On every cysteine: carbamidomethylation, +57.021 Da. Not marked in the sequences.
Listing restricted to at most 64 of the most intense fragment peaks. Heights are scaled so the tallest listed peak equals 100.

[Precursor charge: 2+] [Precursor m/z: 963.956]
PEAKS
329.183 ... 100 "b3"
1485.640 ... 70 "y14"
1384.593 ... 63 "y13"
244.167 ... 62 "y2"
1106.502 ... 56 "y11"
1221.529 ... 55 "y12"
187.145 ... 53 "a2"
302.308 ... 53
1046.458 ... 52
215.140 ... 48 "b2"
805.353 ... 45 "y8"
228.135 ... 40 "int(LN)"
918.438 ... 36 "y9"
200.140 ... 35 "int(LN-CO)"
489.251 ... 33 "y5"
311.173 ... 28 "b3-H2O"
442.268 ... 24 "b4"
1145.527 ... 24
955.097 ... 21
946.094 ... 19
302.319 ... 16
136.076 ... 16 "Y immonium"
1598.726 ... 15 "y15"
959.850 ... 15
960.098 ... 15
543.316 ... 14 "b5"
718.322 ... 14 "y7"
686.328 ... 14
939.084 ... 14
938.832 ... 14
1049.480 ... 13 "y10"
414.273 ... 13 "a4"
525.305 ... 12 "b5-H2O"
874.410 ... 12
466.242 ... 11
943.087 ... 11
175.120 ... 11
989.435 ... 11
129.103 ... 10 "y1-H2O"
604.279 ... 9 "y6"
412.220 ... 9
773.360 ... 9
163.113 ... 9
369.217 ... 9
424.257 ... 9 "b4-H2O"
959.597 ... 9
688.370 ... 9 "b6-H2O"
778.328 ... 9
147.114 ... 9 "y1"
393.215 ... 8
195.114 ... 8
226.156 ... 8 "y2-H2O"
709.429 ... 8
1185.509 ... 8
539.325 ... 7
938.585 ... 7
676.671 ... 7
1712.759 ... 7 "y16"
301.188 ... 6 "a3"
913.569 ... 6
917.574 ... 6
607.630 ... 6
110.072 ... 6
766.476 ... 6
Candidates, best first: {"TLNLTYDGMLSNDGGMPK": "99%"}
Elemental formula: C81H131N21O29S2; Calculated monoisotopic mass: 1925.8863 Da; Explained intensity: 67%; Stretches of unproven order: T1-L2, G14-M16

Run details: The sample analysed here came from Bos taurus. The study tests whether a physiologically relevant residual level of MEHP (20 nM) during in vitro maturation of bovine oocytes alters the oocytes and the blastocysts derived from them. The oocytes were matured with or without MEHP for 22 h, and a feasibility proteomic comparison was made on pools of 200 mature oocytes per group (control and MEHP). Experimental condition: material: in vitro matured oocytes (pool of 200). The digesting enzyme was trypsin. Acquisition instrument: Q Exactive.